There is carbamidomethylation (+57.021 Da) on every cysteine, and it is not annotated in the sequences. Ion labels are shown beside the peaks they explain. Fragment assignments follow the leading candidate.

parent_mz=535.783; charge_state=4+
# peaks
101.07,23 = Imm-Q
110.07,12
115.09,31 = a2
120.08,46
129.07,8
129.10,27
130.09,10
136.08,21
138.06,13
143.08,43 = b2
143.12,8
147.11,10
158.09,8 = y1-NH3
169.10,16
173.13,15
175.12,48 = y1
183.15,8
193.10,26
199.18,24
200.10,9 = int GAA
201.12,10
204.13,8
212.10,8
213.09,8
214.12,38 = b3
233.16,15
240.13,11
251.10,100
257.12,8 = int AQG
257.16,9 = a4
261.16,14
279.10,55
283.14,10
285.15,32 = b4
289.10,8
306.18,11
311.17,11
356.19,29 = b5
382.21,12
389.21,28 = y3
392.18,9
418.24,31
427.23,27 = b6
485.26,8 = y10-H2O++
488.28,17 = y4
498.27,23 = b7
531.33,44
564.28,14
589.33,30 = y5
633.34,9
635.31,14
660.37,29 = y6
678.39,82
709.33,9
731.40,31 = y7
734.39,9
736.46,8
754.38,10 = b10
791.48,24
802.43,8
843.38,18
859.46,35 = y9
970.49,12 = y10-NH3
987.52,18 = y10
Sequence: AAAAAAAAQGAASAVQGAAATVVDR, very strong, 99%
Monoisotopic mass: 2139.1032 Da
Share of listed intensity explained: 40%
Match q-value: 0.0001
Protein match: Multisynthetase complex auxiliary component p43 (NCU06307, Q7SAC3)
Observed mass: 2139.103 Da
Residues whose order the peaks leave open: A8-G10, A11-V15, G17-A18, V23-D24

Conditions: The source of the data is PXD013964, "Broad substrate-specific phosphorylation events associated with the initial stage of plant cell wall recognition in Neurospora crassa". The sample was obtained from Neurospora crassa. Experimental condition: strain: FGSC 2489; genotype: wild type; medium: Vogel's salts, pre-grown on 2% sucrose; treatment: glucomannodextrins; dose: 2 mM; time: 2 minute. Digestion of the proteins employed trypsin. Instrument: Q Exactive.